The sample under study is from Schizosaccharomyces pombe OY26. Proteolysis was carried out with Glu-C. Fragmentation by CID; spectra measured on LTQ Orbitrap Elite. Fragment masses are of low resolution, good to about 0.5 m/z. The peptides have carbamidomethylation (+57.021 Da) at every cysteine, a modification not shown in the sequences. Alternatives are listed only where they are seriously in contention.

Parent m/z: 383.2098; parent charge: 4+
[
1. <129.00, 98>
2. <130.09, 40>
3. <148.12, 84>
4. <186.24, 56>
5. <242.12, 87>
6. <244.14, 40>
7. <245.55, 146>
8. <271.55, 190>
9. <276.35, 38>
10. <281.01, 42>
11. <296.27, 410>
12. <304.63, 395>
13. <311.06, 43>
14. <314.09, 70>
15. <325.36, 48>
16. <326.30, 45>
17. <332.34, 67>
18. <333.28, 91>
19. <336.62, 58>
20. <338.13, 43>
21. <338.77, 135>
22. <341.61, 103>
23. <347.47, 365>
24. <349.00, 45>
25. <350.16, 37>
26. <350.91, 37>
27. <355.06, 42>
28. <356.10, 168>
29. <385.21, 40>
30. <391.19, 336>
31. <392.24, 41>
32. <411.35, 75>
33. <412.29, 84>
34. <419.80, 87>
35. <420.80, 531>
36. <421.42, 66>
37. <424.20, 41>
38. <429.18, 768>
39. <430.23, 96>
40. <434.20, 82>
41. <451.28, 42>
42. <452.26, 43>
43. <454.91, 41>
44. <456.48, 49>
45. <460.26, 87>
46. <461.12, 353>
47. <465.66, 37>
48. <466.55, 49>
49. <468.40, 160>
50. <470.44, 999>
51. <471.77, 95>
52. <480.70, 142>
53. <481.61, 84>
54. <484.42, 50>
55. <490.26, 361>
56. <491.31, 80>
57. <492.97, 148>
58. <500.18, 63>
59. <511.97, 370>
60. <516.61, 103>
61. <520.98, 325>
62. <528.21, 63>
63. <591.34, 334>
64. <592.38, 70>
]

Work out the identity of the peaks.
148.12 -> y1, 186.24 -> b2, 296.27 -> y5 2+ or b3-H2O, 391.19 -> y3, 392.24 -> y3 isotope, 420.80 -> b8 2+, 429.18 -> b4, 430.23 -> b4 isotope, 470.44 -> b9 2+, 490.26 -> y4, 491.31 -> y4 isotope, 492.97 -> y9-H2O 2+, 511.97 -> b10-H2O 2+, 520.98 -> b10 2+, 528.21 -> b5, 591.34 -> y5, 592.38 -> y5 isotope

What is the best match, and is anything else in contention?
GQKDVKSPVTVDKE
Certainty: 99%
Runners-up: none found